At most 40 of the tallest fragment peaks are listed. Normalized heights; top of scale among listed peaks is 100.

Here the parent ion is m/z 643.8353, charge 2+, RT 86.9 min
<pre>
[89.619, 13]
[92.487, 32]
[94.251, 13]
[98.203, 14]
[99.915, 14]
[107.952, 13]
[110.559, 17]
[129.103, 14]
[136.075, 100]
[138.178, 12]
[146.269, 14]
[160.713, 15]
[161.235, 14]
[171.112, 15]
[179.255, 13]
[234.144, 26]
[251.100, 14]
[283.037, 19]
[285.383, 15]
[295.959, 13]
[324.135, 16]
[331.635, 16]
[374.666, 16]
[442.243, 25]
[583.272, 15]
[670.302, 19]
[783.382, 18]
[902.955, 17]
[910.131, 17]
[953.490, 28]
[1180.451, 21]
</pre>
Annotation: 129.103: y1-18, 136.075: Y immonium, 171.112: b2, 234.144: y2, 583.272: y5, 670.302: y6, 783.382: y7, 953.490: y9
Peptide: LGYGLLSGEYSK (probable)
Modifications: none
Elemental formula: C59H91N13O19
Calculated mass: 1285.6554 Da
Precursor error: +0.5 ppm

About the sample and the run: Material from Sparus aurata was analysed. Recorded for this sample: material: liver; trial: net handling; time: 45 days. Cleavage enzyme: trypsin. Spectrometer: Q Exactive.